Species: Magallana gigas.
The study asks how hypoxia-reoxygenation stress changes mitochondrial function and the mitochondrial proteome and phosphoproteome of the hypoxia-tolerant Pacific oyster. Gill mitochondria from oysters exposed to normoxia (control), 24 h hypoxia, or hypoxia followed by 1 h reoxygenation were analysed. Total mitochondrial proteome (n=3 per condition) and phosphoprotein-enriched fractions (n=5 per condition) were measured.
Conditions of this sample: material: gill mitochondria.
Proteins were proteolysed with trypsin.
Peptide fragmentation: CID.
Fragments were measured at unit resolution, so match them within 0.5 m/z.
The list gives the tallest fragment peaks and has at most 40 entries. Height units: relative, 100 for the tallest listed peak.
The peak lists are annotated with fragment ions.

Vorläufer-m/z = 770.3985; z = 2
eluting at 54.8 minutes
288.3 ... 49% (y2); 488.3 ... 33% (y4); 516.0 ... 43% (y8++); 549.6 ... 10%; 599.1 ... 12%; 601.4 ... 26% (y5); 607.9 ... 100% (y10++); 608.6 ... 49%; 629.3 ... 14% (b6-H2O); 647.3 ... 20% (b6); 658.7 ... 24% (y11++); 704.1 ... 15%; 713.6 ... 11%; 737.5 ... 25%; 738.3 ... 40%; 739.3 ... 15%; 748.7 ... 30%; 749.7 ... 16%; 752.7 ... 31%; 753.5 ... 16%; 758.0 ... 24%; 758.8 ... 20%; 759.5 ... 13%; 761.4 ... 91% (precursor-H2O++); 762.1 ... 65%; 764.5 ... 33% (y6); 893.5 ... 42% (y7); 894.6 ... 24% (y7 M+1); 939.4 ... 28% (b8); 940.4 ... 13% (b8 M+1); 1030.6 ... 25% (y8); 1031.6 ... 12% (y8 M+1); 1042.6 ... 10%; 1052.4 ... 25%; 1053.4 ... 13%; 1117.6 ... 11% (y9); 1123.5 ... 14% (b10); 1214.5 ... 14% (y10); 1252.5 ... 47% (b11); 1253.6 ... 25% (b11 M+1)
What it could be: {"(pyro)-QLTPSHEYIAELR": "99%"}
Formula: C69H106N18O22 | Theoretical neutral mass: 1538.7729 Da | Precursor mass error: +6.2 ppm | Explained intensity: 61% | Bonds covered: 10 of 12 | Precursor neutral mass: 1538.782 Da | Residues the ladder does not order: Q1-L2, L12-R13